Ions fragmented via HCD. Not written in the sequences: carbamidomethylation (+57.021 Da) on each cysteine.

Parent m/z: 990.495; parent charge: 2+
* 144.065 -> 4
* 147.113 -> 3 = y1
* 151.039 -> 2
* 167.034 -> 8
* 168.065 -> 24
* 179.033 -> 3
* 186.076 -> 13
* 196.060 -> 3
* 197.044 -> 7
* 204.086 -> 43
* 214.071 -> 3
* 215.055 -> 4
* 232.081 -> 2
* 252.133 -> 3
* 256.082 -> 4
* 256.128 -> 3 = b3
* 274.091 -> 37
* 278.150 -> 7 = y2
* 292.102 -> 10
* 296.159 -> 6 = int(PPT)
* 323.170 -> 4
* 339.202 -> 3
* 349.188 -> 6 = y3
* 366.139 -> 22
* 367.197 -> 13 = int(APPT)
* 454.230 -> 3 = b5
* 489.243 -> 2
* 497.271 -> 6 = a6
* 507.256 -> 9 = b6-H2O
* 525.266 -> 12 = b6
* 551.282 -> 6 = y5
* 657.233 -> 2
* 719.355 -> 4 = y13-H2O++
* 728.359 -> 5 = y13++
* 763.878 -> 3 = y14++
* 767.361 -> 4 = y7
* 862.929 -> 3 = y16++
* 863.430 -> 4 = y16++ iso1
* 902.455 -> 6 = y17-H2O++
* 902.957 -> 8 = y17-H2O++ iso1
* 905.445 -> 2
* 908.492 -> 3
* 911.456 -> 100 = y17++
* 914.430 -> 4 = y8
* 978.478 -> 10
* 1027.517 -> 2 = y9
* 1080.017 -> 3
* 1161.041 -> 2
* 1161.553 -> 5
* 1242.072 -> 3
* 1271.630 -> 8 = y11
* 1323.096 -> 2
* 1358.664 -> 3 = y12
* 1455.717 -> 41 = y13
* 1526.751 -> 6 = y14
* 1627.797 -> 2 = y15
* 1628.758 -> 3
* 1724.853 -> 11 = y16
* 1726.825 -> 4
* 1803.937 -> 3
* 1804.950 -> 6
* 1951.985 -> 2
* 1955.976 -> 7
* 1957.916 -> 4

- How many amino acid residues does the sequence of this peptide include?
  19 residues.

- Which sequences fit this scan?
  SAPPTAPSPFLFSETTAMK
Probability: 99%

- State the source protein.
  Tumor necrosis factor alpha-induced protein 3 (TNFAIP3, P21580), residues 459 to 477.

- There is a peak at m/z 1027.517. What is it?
  mz=1027.517; ion=y9; description=the last 9 residues (LFSETTAMK), charge 1+

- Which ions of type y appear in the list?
  y1, y2, y3, y5, y7, y8, y9, y11, y12, y13, y14, y15, y16 and y17.